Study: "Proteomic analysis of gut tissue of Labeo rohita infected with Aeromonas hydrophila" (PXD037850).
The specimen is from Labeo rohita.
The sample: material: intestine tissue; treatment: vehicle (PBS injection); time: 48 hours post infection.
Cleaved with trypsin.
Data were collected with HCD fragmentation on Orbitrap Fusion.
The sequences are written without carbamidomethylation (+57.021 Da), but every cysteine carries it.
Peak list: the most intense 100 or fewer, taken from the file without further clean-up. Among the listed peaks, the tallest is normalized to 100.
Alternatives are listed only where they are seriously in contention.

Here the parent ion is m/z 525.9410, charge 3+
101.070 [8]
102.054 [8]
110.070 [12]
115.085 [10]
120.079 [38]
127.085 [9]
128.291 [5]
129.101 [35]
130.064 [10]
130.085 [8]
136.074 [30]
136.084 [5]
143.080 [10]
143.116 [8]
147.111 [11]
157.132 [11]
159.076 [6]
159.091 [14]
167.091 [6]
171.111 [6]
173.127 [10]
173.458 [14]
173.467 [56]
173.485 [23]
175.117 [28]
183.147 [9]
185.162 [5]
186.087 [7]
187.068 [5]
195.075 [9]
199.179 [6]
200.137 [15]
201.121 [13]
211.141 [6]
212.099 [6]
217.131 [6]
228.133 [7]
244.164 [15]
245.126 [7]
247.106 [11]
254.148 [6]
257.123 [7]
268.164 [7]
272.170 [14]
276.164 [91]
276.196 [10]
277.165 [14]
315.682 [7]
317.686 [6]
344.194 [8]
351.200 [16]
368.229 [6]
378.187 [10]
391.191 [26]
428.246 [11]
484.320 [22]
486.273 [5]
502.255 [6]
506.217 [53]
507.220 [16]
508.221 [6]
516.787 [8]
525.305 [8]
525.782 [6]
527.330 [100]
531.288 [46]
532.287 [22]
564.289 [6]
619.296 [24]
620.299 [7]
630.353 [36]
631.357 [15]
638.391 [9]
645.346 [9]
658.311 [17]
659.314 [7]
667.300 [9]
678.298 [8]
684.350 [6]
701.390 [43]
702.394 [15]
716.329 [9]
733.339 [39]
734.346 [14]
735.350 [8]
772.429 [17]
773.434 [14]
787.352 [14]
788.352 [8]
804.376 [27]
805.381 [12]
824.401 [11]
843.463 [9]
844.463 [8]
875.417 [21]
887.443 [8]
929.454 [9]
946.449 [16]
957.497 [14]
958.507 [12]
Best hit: KASPFVAAANIDDTR, 99%
Mods: none; Chemical formula: C68H110N20O23; Calculated monoisotopic mass: 1574.8053 Da; Precursor mass error: -2.6 ppm; Backbone bonds with an ion: 11 of 14; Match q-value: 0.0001; Species: Labeo rohita; Order taken from the database: K1-A2, S3-F5
Identified fragments:
* 175.12 = y1
* 276.16 = y2
* 391.19 = y3
* 506.22 = y4
* 619.30 = y5
* 733.34 = y6
* 804.38 = y7
* 875.42 = y8
* 946.45 = y9
* 200.14 = b2
* 531.29 = b5
* 630.35 = b6
* 315.68 = b6²⁺
* 701.39 = b7
* 351.20 = b7²⁺
* 772.43 = b8
* 843.46 = b9
* 957.50 = b10
* 787.35 = y7-NH3
* 115.09 = internal AA-CO
* 143.08 = internal AA
* 143.12 = internal VA-CO
* 159.08 = internal AS
* 171.11 = internal VA
* 186.09 = internal AN
* 217.13 = internal PF-CO
* 228.13 = internal NI
* 245.13 = internal PF
* 257.12 = internal AAN
* 344.19 = internal PFV
* 120.08 = imm(F)
* 277.17 = y2 M+1
* 507.22 = y4 M+1
* 508.22 = y4 M+2
* 532.29 = b5 M+1
* 620.30 = y5 M+1
* 631.36 = b6 M+1
* 702.39 = b7 M+1
* 734.35 = y6 M+1
* 735.35 = y6 M+2
* 773.43 = b8 M+1
* 788.35 = y7-NH3 M+1
* 805.38 = y7 M+1
* 844.46 = b9 M+1
* 958.51 = b10 M+1